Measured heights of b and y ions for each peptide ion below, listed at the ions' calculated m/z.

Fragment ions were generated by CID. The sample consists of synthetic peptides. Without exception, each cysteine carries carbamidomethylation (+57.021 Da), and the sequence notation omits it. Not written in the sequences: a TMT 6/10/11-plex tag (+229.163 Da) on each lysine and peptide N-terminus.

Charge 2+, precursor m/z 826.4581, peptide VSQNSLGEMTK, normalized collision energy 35
329.239:260 <b1>
376.276:330 <y1>
397.718:40 <y5(2+)>
416.271:140 <b2>
477.323:220 <y2>
497.776:50 <y7(2+)>
544.329:250 <b3>
554.797:10 <y8(2+)>
608.364:589 <y3>
658.372:310 <b4>
737.406:120 <y4>
745.404:320 <b5>
794.428:999 <y5>
858.488:260 <b6>
907.512:210 <y6>
915.510:150 <b7>
994.544:559 <y7>
1044.552:450 <b8>
1108.587:270 <y8>
1175.593:210 <b9>
1236.646:150 <y9>
1276.641:120 <b10>
1323.678:669 <y10>

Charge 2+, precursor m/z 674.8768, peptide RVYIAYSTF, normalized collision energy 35
267.134:110 <y2>
354.166:20 <y3>
381.247:50 <b4(2+)>
386.271:60 <b1>
416.766:200 <b5(2+)>
485.340:50 <b2>
498.297:340 <b6(2+)>
517.229:30 <y4>
541.813:529 <b7(2+)>
588.266:30 <y5>
592.337:999 <b8(2+)>
648.403:160 <b3>
701.350:10 <y6>
761.487:160 <b4>
832.524:270 <b5>
995.588:400 <b6>
1082.620:250 <b7>
1183.667:60 <b8>

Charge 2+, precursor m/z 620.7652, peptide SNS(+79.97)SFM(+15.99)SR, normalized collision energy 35
175.119:20 <y1>
262.151:280 <y2>
317.202:160 <b1>
322.147:20 <y5(2+)>
409.186:190 <y3>
431.245:130 <b2>
462.668:20 <y7(2+)>
556.255:340 <y4>
598.244:300 <b3>
643.287:999 <y5>
685.276:80 <b4>
810.285:80 <y6>
832.344:250 <b5>
924.328:20 <y7>
979.379:230 <b6>
1066.411:70 <b7>